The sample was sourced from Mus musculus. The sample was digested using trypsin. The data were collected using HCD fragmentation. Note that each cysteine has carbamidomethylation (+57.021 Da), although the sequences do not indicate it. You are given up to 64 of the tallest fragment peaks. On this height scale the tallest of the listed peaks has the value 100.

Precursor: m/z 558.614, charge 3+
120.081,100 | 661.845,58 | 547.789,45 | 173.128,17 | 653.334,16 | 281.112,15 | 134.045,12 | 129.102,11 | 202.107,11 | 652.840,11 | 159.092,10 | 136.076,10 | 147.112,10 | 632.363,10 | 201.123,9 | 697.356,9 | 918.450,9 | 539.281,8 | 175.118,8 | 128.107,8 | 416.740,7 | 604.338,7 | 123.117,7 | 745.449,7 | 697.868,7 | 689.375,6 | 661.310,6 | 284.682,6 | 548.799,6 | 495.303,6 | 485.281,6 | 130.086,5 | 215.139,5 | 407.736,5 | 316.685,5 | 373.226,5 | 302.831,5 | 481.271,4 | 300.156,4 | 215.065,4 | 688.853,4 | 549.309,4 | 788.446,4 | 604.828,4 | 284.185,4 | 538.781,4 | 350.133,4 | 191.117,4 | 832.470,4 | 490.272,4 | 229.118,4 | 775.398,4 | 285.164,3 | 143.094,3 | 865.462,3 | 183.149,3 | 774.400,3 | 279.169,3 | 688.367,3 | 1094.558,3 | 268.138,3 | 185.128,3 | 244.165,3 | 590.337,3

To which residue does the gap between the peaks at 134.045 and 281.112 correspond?
A gap of 147.067 fits phenylalanine (F), residue mass 147.068.

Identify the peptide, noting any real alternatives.
1) QRPIHLSFDIDAFD | 99%

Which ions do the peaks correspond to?
120.081 = Imm-F; 661.845 = b11++; 547.789 = b9++; 173.128 = int(LS-CO); 653.334 = b11-NH3++; 281.112 = y2+; 134.045 = y1+; 652.840 = b11-H2O++; 632.363 = b5+; 201.123 = int(LS); 697.356 = b12++; 539.281 = b9-NH3++; 416.740 = b7++; 604.338 = b10++; 745.449 = b6+; 495.303 = b4+; 407.736 = b7-H2O++; 316.685 = b5++; 373.226 = b6++; 481.271 = b8-H2O++; 300.156 = int(IDA); 688.853 = b12-NH3++; 538.781 = b9-H2O++; 350.133 = int(SFD); 832.470 = b7+; 490.272 = b8++; 229.118 = int(DI); 285.164 = b2+; 688.367 = b12-H2O++; 1094.558 = b9+; 268.138 = b2-NH3+

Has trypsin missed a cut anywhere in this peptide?
None were missed.